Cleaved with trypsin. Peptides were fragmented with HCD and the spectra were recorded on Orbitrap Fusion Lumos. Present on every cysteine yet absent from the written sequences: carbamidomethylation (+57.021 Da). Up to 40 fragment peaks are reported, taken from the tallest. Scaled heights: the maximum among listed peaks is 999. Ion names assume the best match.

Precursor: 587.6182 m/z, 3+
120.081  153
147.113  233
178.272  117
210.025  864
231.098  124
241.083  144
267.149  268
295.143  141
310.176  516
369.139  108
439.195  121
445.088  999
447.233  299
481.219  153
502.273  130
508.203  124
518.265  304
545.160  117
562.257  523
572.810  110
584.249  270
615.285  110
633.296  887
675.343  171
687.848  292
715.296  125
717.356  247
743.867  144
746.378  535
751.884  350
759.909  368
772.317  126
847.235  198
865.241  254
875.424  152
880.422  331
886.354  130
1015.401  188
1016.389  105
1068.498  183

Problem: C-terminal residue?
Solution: R (arginine).

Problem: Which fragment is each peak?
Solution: {"a2": 231.098, "b2-H2O": 241.083, "b3-H2O": 369.139, "y4": 447.233, "y5": 562.257, "y10 2+": 572.810, "y6": 675.343, "y12 2+": 687.848, "y7": 746.378, "y13 2+": 751.884, "y8": 875.424, "b9-H2O": 1068.498}

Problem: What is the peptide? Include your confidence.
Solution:
1) EEQTERLEALDANSR | 99%